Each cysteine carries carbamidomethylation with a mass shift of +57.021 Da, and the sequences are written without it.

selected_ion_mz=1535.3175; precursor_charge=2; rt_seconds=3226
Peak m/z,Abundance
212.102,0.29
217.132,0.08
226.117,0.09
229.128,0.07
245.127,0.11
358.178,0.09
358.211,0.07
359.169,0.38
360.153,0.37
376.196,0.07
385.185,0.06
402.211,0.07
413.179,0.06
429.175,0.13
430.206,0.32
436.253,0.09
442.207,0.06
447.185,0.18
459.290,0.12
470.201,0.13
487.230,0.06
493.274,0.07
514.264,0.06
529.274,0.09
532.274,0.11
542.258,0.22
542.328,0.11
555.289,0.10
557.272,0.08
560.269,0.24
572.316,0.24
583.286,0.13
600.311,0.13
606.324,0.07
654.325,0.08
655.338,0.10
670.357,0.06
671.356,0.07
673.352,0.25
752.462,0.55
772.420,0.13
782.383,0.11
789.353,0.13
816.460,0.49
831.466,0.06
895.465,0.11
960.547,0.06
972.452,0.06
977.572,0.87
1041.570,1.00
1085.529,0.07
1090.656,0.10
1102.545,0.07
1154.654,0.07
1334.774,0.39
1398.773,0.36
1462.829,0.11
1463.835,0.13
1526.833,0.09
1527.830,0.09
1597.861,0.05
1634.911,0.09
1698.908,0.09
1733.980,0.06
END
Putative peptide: GLPNFAPFDSIIVTAGAPFIPQPLM[Oxidation]AQLK, probability 90%
Monoisotopic mass: 3068.6409 Da
Precursor error: -6.7 ppm
From protein: Protein-L-isoaspartate O-methyltransferase (pcm, A5FEA5)
Protein's organism: Flavobacterium johnsoniae
Measured neutral mass: 3068.620 Da
Order taken from the database: G1-F5, P7-V13, G16-A17, P18-F19, P21-Q22, P23-L24, A26-K29
Interpreted peaks: internal GAP at 226.117, internal PLM[Oxidation] at 358.178, internal PFI at 358.211, internal PNF at 359.169, internal PFD at 360.153, internal PNFA at 430.206, internal IPQP at 436.253, internal PFDS at 447.185, y4 at 459.290, b5 at 529.274, y5-64 at 542.328, internal PLM[Oxidation]AQ at 557.272, internal PFDSI at 560.269, a6 at 572.316, b6-17 at 583.286, b6 at 600.311, y5 at 606.324, internal PQPLM[Oxidation]A at 654.325, internal PLM[Oxidation]AQL at 670.357, internal PFDSII at 673.352, y7-64 at 752.462, y7 at 816.460, y9-64 at 977.572, y9 at 1041.570, y10-64 at 1090.656, y10 at 1154.654, y12-64 at 1334.774, y12 at 1398.773, y14-64 at 1462.829, y14-64 iso1 at 1463.835, y14 at 1526.833, y14 iso1 at 1527.830, y15 at 1597.861, y16-64 at 1634.911, y16 at 1698.908, y17-64 at 1733.980

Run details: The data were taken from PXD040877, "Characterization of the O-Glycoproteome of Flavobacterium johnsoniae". The sample originates from Flavobacterium johnsoniae UW101. Sample details: strain: UW101; material: soluble fraction; extract: SDS-PAGE gel bands, trypsin digest. Enzymatic digestion was performed using trypsin. These spectra were measured on Orbitrap Fusion Lumos.